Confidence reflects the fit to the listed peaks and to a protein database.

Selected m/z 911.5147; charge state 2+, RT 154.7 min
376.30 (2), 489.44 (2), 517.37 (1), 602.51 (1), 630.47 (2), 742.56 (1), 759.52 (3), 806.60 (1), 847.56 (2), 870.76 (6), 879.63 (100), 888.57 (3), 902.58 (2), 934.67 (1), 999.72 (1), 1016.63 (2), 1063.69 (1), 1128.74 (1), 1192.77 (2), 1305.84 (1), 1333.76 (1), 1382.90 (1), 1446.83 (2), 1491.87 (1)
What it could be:
  [TMT6plex]-TWLEEQGM[Oxidation]ILK[TMT6plex] | 99%
Modified residues: a TMT 6/10/11-plex tag on the N-terminus, oxidation on M8 and a TMT 6/10/11-plex tag on K11; Molecular formula: C77[13C]8H138N16[15N]2O23S; Calculated monoisotopic mass: 1821.0112 Da; Precursor error: +2.0 ppm; Explained intensity: 13%; Cleavages seen: 7 of 10; Protein match: DNA ligase 1 (LIG1, P18858); Location: 494-504; Taxon: Homo sapiens; Observed mass: 1821.015 Da
Peaks accounted for:
376.30 y1 +K[TMT6plex]
517.37 b2 +[TMT6plex]-TW
630.47 b3 +L
759.52 b4 +E
888.57 b5 +E
1016.63 b6 +Q
1333.76 b9 +GM[Oxidation]I
1446.83 b10 +L
902.58 prec-H2O 2+

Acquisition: Sample source (organism): Homo sapiens. The sample: run type: fraction series; strain: Jurkat; material: cells; health: T-cell acute lymphoblastic leukemia cell line; time: 4 hours; tmt channels: vehicle (DMSO) x3, ALV1 1 µM, ALV2 1 µM; fraction: 19. The protease used was trypsin. Instrument and fragmentation method: Orbitrap Fusion Lumos, CID. MS2 resolution: low (0.5 m/z tolerance).